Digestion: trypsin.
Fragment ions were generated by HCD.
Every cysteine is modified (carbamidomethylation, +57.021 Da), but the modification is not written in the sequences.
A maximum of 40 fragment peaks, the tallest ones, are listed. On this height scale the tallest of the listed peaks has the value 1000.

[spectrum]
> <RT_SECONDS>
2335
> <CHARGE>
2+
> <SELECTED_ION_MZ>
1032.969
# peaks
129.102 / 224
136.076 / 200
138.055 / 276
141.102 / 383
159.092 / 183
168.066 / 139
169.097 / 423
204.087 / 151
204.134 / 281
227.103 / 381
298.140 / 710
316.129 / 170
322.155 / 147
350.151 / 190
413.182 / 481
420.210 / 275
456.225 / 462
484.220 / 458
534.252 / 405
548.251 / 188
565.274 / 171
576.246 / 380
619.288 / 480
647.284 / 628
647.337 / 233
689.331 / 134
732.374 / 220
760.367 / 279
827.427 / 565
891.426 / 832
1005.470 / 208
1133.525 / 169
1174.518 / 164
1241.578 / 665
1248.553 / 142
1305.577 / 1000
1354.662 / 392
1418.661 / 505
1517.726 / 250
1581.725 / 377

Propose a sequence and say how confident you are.
APEWYIGDQNPM[Oxidation]LNSEGK
Estimated confidence: confident

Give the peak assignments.
  129.102 y1-H2O
  136.076 imm. Y
  141.102 a2
  159.092 imm. W
  169.097 b2
  204.134 y2
  227.103 int(PE)
  298.140 b3
  316.129 int(EW)
  322.155 int(WY-CO)
  350.151 int(WY)
  413.182 int(PEW)
  420.210 y4
  456.225 a4
  484.220 b4
  534.252 y5
  576.246 int(PEWY)
  619.288 a5
  647.284 b5
  647.337 y6
  689.331 int(PEWYI)
  732.374 a6
  760.367 b6
  827.427 y8-CH4SO
  891.426 y8
  1005.470 y9
  1133.525 y10
  1174.518 b10
  1241.578 y12-CH4SO
  1248.553 y11
  1305.577 y12
  1354.662 y13-CH4SO
  1418.661 y13
  1517.726 y14-CH4SO
  1581.725 y14